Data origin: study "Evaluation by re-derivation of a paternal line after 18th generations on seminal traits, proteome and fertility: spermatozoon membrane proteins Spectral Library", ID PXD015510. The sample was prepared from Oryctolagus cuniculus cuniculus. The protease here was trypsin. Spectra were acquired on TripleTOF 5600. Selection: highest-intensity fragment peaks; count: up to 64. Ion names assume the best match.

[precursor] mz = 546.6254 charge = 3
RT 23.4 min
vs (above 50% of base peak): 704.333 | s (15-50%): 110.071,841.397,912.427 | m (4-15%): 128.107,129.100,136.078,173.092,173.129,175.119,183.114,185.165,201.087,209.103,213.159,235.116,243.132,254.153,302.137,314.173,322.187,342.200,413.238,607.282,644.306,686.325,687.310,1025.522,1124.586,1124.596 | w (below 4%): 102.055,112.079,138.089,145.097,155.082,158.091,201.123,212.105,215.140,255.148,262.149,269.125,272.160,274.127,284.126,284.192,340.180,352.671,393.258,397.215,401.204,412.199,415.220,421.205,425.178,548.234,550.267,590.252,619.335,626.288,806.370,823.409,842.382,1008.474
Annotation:
704.333,y8
912.427,y10
841.397,y9
110.071,imm H
607.282,y7
687.310,y8-NH3
1025.522,y11
302.137,internal TAE
201.087,internal AE
183.114,b2-H2O
314.173,internal AEI
173.129,a2
175.119,y1
322.187,internal LAH
173.092,internal TA
342.200,internal EIV
686.325,y8-H2O
1124.586,y12
254.153,b3-H2O
209.103,internal AH
213.159,internal IV
413.238,internal AEIV
185.165,internal IV-CO
619.335,y13++
412.199,y9-H2O++
421.205,y9++
550.267,y6
145.097,internal TA-CO
155.082,internal PG
415.220,internal TAEI
590.252,y7-NH3
201.123,b2
269.125,internal PGGG
401.204,b4
102.055,imm E
158.091,y1-NH3
262.149,y2
212.105,internal PGG
284.126,internal TAE-H2O
1008.474,y11-NH3
352.671,y8++
272.160,b3
Possible sequences:
* VTAEIVLAHPGGGSSSR (99%)
Mods: none; Monoisotopic mass: 1636.8533 Da; Bond coverage: 12 of 16; Observed mass: 1636.854 Da; Stretches of unproven order: V1-T2, G12-S15